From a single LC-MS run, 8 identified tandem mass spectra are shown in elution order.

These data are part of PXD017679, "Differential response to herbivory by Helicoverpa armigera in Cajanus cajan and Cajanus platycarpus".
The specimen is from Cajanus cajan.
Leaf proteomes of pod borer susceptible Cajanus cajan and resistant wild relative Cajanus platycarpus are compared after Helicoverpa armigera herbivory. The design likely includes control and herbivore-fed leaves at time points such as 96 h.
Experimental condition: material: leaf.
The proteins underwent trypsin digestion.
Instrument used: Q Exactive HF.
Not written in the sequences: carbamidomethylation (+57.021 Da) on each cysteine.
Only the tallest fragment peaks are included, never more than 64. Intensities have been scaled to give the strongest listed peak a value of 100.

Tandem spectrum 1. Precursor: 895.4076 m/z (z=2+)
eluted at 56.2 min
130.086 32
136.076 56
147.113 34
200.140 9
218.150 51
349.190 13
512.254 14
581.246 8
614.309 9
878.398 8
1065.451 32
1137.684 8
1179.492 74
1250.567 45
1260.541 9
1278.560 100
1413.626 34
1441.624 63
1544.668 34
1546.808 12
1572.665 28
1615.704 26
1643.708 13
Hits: {"(+42.01)-AATDYSREENVYMAK": "90%"}
Elemental formula: C76H116N20O28S; Protein: 14-3-3-like protein E (KK1_019704, A0A151TDK8)
Peak annotations:
130.086 32 "y1-NH3"
136.076 56 "Y immonium"
147.113 34 "y1"
200.140 9 "y2-H2O"
218.150 51 "y2"
349.190 13 "y3"
512.254 14 "y4"
581.246 8 "b10-H2O 2+"
614.309 9 "unassigned"
878.398 8 "unassigned"
1065.451 32 "b9"
1137.684 8 "unassigned"
1179.492 74 "b10"
1250.567 45 "a11"
1260.541 9 "b11-H2O"
1278.560 100 "b11"
1413.626 34 "a12"
1441.624 63 "b12"
1544.668 34 "a13"
1546.808 12 "unassigned"
1572.665 28 "b13"
1615.704 26 "a14"
1643.708 13 "b14"

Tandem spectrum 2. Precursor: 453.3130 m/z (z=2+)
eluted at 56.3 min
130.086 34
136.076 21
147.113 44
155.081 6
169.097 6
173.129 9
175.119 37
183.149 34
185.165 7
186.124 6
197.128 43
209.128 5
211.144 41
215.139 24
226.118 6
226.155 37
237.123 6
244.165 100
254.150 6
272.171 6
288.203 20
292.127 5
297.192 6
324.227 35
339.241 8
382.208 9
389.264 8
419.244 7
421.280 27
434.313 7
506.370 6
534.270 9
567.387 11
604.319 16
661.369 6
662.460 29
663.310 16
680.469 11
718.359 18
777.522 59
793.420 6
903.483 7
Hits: {"KPLLPLPK": "99%"}
Elemental formula: C45H80N10O9
Peak annotations:
130.086 34 "y1-NH3"
136.076 21 "unassigned"
147.113 44 "y1"
155.081 6 "unassigned"
169.097 6 "unassigned"
173.129 9 "unassigned"
175.119 37 "unassigned"
183.149 34 "int PL-CO"
185.165 7 "unassigned"
186.124 6 "unassigned"
197.128 43 "unassigned"
209.128 5 "b2-NH3"
211.144 41 "int PL"
215.139 24 "unassigned"
226.118 6 "unassigned"
226.155 37 "b2"
237.123 6 "unassigned"
244.165 100 "y2"
254.150 6 "unassigned"
272.171 6 "unassigned"
288.203 20 "unassigned"
292.127 5 "unassigned"
297.192 6 "unassigned"
324.227 35 "int PLL"
339.241 8 "b3"
382.208 9 "unassigned"
389.264 8 "y7 2+"
419.244 7 "unassigned"
421.280 27 "int PLLP"
434.313 7 "b4-H2O"
506.370 6 "unassigned"
534.270 9 "unassigned"
567.387 11 "y5"
604.319 16 "unassigned"
661.369 6 "unassigned"
662.460 29 "b6"
663.310 16 "unassigned"
680.469 11 "y6"
718.359 18 "unassigned"
777.522 59 "y7"
793.420 6 "unassigned"
903.483 7 "unassigned"

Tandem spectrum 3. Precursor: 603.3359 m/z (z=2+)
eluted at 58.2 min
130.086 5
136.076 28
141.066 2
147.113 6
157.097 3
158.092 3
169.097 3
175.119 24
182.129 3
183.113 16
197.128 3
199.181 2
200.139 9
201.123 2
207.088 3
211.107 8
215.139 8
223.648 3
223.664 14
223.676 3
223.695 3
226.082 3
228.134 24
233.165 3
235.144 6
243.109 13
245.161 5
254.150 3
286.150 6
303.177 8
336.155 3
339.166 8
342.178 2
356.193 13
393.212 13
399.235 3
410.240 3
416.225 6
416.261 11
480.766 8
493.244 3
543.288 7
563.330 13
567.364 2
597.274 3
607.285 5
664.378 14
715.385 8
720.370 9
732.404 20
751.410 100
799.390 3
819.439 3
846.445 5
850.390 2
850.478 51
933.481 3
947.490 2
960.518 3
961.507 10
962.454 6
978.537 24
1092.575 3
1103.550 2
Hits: {"LNQVSTFIQR": "99%"}
Elemental formula: C53H88N16O16; Protein: Cytochrome c oxidase subunit 2 (KK1_031070, A0A151RXJ7)
Peak annotations:
130.086 5 "unassigned"
136.076 28 "unassigned"
141.066 2 "unassigned"
147.113 6 "unassigned"
157.097 3 "unassigned"
158.092 3 "y1-NH3"
169.097 3 "unassigned"
175.119 24 "y1"
182.129 3 "unassigned"
183.113 16 "unassigned"
197.128 3 "unassigned"
199.181 2 "unassigned"
200.139 9 "a2"
201.123 2 "unassigned"
207.088 3 "unassigned"
211.107 8 "b2-NH3"
215.139 8 "unassigned"
223.648 3 "unassigned"
223.664 14 "unassigned"
223.676 3 "unassigned"
223.695 3 "unassigned"
226.082 3 "unassigned"
228.134 24 "b2"
233.165 3 "unassigned"
235.144 6 "unassigned"
243.109 13 "int NQ"
245.161 5 "unassigned"
254.150 3 "unassigned"
286.150 6 "y2-NH3"
303.177 8 "y2"
336.155 3 "int STF"
339.166 8 "b3-NH3"
342.178 2 "int NQV"
356.193 13 "b3"
393.212 13 "unassigned"
399.235 3 "y3-NH3"
410.240 3 "unassigned"
416.225 6 "unassigned"
416.261 11 "y3"
480.766 8 "y8-H2O 2+"
493.244 3 "unassigned"
543.288 7 "unassigned"
563.330 13 "y4"
567.364 2 "unassigned"
597.274 3 "unassigned"
607.285 5 "unassigned"
664.378 14 "y5"
715.385 8 "unassigned"
720.370 9 "unassigned"
732.404 20 "unassigned"
751.410 100 "y6"
799.390 3 "unassigned"
819.439 3 "unassigned"
846.445 5 "unassigned"
850.390 2 "unassigned"
850.478 51 "y7"
933.481 3 "unassigned"
947.490 2 "unassigned"
960.518 3 "y8-H2O"
961.507 10 "y8-NH3"
962.454 6 "unassigned"
978.537 24 "y8"
1092.575 3 "y9"
1103.550 2 "unassigned"

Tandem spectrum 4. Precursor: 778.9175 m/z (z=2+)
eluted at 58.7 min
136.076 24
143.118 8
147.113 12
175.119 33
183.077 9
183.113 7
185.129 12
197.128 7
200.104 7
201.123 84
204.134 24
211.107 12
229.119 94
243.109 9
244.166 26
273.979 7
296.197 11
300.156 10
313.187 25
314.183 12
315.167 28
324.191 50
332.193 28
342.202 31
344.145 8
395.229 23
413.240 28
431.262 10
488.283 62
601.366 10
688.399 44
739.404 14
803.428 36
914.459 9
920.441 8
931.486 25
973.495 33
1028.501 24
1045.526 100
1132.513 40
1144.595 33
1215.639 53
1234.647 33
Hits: {"EVIAVNQDSLGVQGK": "99%"}
Elemental formula: C66H113N19O24; Protein: Alpha-galactosidase (KK1_005616, A0A151U120)
Peak annotations:
136.076 24 "unassigned"
143.118 8 "unassigned"
147.113 12 "y1"
175.119 33 "unassigned"
183.077 9 "unassigned"
183.113 7 "unassigned"
185.129 12 "int IA"
197.128 7 "unassigned"
200.104 7 "unassigned"
201.123 84 "a2"
204.134 24 "y2"
211.107 12 "b2-H2O"
229.119 94 "b2"
243.109 9 "int NQ"
244.166 26 "unassigned"
273.979 7 "unassigned"
296.197 11 "unassigned"
300.156 10 "unassigned"
313.187 25 "unassigned"
314.183 12 "y3-H2O"
315.167 28 "y3-NH3"
324.191 50 "b3-H2O"
332.193 28 "y3"
342.202 31 "b3"
344.145 8 "unassigned"
395.229 23 "b4-H2O"
413.240 28 "b4"
431.262 10 "y4"
488.283 62 "y5"
601.366 10 "y6"
688.399 44 "y7"
739.404 14 "unassigned"
803.428 36 "y8"
914.459 9 "y9-NH3"
920.441 8 "unassigned"
931.486 25 "y9"
973.495 33 "unassigned"
1028.501 24 "y10-NH3"
1045.526 100 "y10"
1132.513 40 "unassigned"
1144.595 33 "y11"
1215.639 53 "y12"
1234.647 33 "unassigned"

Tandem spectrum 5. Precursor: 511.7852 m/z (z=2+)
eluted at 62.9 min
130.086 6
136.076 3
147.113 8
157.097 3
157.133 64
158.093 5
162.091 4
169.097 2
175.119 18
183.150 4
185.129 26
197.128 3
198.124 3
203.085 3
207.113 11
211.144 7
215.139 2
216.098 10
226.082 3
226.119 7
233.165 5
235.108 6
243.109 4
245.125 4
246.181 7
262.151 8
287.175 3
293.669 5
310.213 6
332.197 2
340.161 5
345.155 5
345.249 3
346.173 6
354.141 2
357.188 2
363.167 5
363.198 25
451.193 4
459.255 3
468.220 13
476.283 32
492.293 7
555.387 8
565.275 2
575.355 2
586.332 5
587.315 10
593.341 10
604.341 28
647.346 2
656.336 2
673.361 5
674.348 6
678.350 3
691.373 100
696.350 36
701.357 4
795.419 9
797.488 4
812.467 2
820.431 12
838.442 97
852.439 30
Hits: {"ALFSVVSSGR": "90%"}
Elemental formula: C45H75N13O14; Protein: Uncharacterized protein (KK1_023962, A0A151TKP6)
Peak annotations:
130.086 6 "unassigned"
136.076 3 "unassigned"
147.113 8 "unassigned"
157.097 3 "unassigned"
157.133 64 "a2"
158.093 5 "y1-NH3"
162.091 4 "unassigned"
169.097 2 "unassigned"
175.119 18 "y1"
183.150 4 "unassigned"
185.129 26 "b2"
197.128 3 "unassigned"
198.124 3 "unassigned"
203.085 3 "unassigned"
207.113 11 "int FS-CO"
211.144 7 "unassigned"
215.139 2 "unassigned"
216.098 10 "unassigned"
226.082 3 "unassigned"
226.119 7 "unassigned"
233.165 5 "unassigned"
235.108 6 "int FS"
243.109 4 "unassigned"
245.125 4 "unassigned"
246.181 7 "unassigned"
262.151 8 "unassigned"
287.175 3 "unassigned"
293.669 5 "y6-H2O 2+"
310.213 6 "unassigned"
332.197 2 "b3"
340.161 5 "unassigned"
345.155 5 "unassigned"
345.249 3 "unassigned"
346.173 6 "unassigned"
354.141 2 "unassigned"
357.188 2 "unassigned"
363.167 5 "unassigned"
363.198 25 "unassigned"
451.193 4 "unassigned"
459.255 3 "unassigned"
468.220 13 "unassigned"
476.283 32 "unassigned"
492.293 7 "unassigned"
555.387 8 "unassigned"
565.275 2 "unassigned"
575.355 2 "unassigned"
586.332 5 "y6-H2O"
587.315 10 "y6-NH3"
593.341 10 "unassigned"
604.341 28 "y6"
647.346 2 "unassigned"
656.336 2 "unassigned"
673.361 5 "y7-H2O"
674.348 6 "y7-NH3"
678.350 3 "unassigned"
691.373 100 "y7"
696.350 36 "unassigned"
701.357 4 "unassigned"
795.419 9 "unassigned"
797.488 4 "unassigned"
812.467 2 "unassigned"
820.431 12 "y8-H2O"
838.442 97 "y8"
852.439 30 "unassigned"

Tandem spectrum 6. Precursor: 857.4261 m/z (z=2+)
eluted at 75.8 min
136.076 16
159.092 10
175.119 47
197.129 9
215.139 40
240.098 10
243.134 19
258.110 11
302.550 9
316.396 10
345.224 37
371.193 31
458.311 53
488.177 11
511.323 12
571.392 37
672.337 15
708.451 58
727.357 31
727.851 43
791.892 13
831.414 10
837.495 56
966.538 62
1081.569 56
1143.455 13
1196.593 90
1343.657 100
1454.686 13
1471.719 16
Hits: {"LEQFDDEEHILGIR": "99%"}
Elemental formula: C75H116N20O26; Protein: Abscisic acid receptor PYL9 (KK1_002299, A0A151SMT8)
Peak annotations:
136.076 16 "unassigned"
159.092 10 "unassigned"
175.119 47 "y1"
197.129 9 "unassigned"
215.139 40 "a2"
240.098 10 "int EQ-H2O"
243.134 19 "b2"
258.110 11 "int EQ"
302.550 9 "unassigned"
316.396 10 "unassigned"
345.224 37 "y3"
371.193 31 "b3"
458.311 53 "y4"
488.177 11 "unassigned"
511.323 12 "unassigned"
571.392 37 "y5"
672.337 15 "y11 2+"
708.451 58 "y6"
727.357 31 "y12-H2O 2+"
727.851 43 "y12-NH3 2+"
791.892 13 "unassigned"
831.414 10 "unassigned"
837.495 56 "y7"
966.538 62 "y8"
1081.569 56 "y9"
1143.455 13 "b9"
1196.593 90 "y10"
1343.657 100 "y11"
1454.686 13 "y12-NH3"
1471.719 16 "y12"

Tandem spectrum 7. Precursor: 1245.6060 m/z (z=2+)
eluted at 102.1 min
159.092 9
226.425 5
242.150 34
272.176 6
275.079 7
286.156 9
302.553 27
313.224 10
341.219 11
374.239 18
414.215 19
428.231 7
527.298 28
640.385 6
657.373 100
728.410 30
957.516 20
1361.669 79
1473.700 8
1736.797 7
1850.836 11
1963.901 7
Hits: {"AGIVWINCSQPCFTQAPWGGIK": "90%"}
Elemental formula: C113H168N30O30S2; Protein: aminobutyraldehyde dehydrogenase (KK1_039741, A0A151R9E8)
Peak annotations:
159.092 9 "W immonium"
226.425 5 "unassigned"
242.150 34 "b3"
272.176 6 "unassigned"
275.079 7 "int NC"
286.156 9 "int VW"
302.553 27 "unassigned"
313.224 10 "a4"
341.219 11 "b4"
374.239 18 "y4"
414.215 19 "int WIN"
428.231 7 "unassigned"
527.298 28 "b5"
640.385 6 "b6"
657.373 100 "y6"
728.410 30 "y7"
957.516 20 "y9"
1361.669 79 "y12"
1473.700 8 "unassigned"
1736.797 7 "y15"
1850.836 11 "y16"
1963.901 7 "y17"

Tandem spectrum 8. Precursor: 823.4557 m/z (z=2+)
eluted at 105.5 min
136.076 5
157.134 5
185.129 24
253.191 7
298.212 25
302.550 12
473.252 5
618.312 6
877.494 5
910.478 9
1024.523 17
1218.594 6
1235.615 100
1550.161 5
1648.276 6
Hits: {"LALLPNGGPSGLFFSR": "90%"}
Elemental formula: C77H120N20O20; Protein: Short-chain dehydrogenase/reductase (KK1_019006, A0A151TBH9)
Peak annotations:
136.076 5 "unassigned"
157.134 5 "a2"
185.129 24 "b2"
253.191 7 "unassigned"
298.212 25 "b3"
302.550 12 "unassigned"
473.252 5 "unassigned"
618.312 6 "y12 2+"
877.494 5 "unassigned"
910.478 9 "y8"
1024.523 17 "y10"
1218.594 6 "y12-NH3"
1235.615 100 "y12"
1550.161 5 "unassigned"
1648.276 6 "unassigned"